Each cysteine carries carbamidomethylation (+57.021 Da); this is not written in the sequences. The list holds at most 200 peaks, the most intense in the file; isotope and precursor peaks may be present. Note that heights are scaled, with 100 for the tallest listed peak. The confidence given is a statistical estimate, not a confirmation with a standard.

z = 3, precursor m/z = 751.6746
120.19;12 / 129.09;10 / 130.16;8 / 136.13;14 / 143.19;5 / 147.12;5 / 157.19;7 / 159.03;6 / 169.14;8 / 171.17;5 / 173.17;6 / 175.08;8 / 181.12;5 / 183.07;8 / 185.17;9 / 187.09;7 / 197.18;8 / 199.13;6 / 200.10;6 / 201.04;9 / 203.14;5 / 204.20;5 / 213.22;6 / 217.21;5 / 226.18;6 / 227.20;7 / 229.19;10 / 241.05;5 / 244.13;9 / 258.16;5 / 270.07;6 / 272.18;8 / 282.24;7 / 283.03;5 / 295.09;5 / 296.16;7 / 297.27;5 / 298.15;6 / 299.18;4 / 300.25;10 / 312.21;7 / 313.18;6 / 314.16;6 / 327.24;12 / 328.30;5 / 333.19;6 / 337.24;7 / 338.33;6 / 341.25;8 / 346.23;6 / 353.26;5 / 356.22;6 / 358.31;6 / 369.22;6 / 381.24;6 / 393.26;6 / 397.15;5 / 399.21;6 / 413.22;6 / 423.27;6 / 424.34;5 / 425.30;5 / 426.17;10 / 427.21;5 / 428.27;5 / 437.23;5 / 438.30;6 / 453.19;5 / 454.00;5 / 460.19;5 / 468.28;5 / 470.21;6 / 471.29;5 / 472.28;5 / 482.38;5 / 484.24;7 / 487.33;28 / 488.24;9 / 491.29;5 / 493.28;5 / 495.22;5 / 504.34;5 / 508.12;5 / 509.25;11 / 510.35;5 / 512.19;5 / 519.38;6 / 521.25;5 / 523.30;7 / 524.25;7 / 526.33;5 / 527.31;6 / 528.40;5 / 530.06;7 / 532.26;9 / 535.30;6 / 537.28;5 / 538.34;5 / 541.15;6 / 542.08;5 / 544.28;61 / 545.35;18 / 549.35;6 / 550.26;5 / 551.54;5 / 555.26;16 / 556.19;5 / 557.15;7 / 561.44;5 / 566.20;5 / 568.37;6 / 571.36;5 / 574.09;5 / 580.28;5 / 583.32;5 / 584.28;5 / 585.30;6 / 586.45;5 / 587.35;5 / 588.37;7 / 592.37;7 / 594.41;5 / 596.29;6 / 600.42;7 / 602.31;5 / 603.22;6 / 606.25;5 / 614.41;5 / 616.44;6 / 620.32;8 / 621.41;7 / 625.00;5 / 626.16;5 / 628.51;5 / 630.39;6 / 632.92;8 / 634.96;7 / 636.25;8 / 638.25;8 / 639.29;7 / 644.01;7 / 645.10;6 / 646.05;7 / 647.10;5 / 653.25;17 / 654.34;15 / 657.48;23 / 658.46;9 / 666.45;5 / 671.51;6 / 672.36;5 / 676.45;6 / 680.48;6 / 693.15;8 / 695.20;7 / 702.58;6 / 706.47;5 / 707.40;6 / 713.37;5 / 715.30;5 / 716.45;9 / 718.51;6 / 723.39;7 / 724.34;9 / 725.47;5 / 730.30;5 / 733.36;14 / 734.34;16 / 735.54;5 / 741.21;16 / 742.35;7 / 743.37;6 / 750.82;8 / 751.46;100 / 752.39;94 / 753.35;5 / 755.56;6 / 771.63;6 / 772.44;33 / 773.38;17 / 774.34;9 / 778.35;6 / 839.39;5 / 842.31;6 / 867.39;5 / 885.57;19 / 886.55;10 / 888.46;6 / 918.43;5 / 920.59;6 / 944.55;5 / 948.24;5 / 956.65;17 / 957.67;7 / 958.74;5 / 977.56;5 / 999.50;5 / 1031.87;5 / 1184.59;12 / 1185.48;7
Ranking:
1) AGS[Phospho]EVEWTEDLALDLGPQSR [90%]
2) AGSEVEWT[Phospho]EDLALDLGPQSR [5%]
Chemical formula: C93H146N25O38P; Intensity explained: 22%; Cleavages seen: 10 of 19; Taxon: Homo sapiens; Stretches of unproven order: A1-G2, E4-E6, T8-L11, D14-L15, P17-S19
Explained peaks under the best match: y(1) = 175.08; y(4) = 487.33; y(5) = 544.28; y(7) = 772.44; y(8) = 885.57; y(9) = 956.65; b(2) = 129.09; b(3) = 296.16; b(6) = 653.25; b(7) = 839.39; y(1)-H2O = 157.19; b(6)-H3PO4 = 555.26; a(4) = 397.15; y(2)-H2O or y(4)++ = 244.13; b(4)-H3PO4 or b(6)++ = 327.24; y(6) or y(12)++ = 657.48; y(11) or b(10) = 1184.59; y(4) 13C = 488.24; y(5) 13C = 545.35; b(6)-H3PO4 13C = 556.19; y(7) 13C = 773.38; y(8) 13C = 886.55; y(9) 13C = 957.67

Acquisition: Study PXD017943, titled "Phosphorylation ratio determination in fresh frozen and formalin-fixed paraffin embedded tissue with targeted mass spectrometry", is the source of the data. The sample was prepared from Homo sapiens. The data come from Orbitrap Fusion Lumos. Fragments were measured at unit resolution, so match them within 0.5 m/z.